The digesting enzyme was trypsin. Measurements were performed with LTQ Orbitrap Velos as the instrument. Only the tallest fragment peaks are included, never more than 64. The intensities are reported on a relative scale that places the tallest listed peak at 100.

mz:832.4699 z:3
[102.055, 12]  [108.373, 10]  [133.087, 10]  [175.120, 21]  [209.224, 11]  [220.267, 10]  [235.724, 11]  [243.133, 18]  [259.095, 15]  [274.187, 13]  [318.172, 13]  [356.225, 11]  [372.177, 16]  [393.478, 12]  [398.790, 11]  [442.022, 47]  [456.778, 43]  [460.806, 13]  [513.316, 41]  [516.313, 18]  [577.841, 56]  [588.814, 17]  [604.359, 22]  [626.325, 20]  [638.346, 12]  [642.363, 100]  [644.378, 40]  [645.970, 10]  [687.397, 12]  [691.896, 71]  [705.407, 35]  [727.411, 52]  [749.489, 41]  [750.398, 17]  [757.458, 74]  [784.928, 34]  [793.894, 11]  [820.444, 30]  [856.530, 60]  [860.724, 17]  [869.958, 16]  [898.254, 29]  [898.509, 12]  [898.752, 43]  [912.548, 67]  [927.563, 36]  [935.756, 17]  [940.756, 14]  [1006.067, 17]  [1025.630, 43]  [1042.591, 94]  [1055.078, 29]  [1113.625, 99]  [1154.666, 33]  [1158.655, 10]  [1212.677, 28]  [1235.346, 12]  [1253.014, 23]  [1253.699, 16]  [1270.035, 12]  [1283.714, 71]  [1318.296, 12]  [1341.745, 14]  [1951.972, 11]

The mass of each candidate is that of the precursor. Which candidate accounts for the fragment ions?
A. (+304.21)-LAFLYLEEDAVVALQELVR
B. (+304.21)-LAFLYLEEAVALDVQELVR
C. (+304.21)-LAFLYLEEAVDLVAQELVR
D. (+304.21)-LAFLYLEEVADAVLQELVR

Choice D, (+304.21)-LAFLYLEEVADAVLQELVR. How many b and y ions does each candidate match? 13 for A, 12 for B, 13 for C and 16 for D.

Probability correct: 0.99
Peak identities:
  175.120 y(1)
  274.187 y(2)
  516.313 y(4)
  644.378 y(5)
  757.458 y(6)
  856.530 y(7)
  927.563 y(8)
  1042.591 y(9)
  1113.625 y(10)
  1212.677 y(11)
  1341.745 y(12)
  749.489 b(4)
  912.548 b(5)
  1025.630 b(6)
  1154.666 b(7)
  1283.714 b(8)
  243.133 LE internal
  372.177 LEE internal
  102.055 immonium E